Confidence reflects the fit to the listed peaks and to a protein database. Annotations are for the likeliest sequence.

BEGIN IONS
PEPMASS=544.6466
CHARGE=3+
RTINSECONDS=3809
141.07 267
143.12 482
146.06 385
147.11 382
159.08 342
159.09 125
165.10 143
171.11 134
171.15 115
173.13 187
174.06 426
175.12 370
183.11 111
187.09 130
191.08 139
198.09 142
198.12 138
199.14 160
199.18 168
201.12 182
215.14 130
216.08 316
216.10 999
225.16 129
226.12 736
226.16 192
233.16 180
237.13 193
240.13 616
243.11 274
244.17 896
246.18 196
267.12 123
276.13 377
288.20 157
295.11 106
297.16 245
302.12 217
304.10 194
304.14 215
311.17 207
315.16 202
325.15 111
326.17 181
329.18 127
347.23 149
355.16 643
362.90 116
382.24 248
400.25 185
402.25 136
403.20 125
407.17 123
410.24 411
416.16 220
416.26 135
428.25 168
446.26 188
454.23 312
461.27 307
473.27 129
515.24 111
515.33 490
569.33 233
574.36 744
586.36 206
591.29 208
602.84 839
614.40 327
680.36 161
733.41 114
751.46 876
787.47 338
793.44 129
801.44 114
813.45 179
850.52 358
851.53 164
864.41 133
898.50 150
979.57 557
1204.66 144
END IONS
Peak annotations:
ion	m/z
y1 +R	175.12
y2 +L	288.20
y3 +N	402.25
y4 +L	515.33
y5 +V	614.40
y6 +H	751.46
y7 +V	850.52
y8 +E	979.57
y10 +PQ	1204.66
y10^2	602.84
b2 +GT	159.08
b4 +VG	315.16
b5 +L	428.25
b2-18	141.07
b3-18	240.13
b4-18	297.16
b5-18	410.24
a5	400.25
PQE internal	355.16
PQEV internal	454.23
PQEVH internal	591.29
Top candidate: GTVGLPQEVHVLNLR
Conf.: very high
Calculated mass: 1630.9155 Da
Backbone bonds with an ion: 11 of 14
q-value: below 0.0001
Source protein: Transforming growth factor beta receptor type 3 (TGFBR3, E1B9H5)
Species: Bos taurus
Precursor neutral mass: 1630.918 Da
Order not fixed by the main ion series: G1-T2, V3-G4, P6-Q7

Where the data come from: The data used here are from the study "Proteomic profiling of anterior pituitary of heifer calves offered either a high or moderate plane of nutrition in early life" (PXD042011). Sample species: Bos taurus. Sample details: material: anterior pituitary; time: 21 weeks of age. The digestion used trypsin. Tandem mass spectra were obtained on Q Exactive HF by means of HCD fragmentation.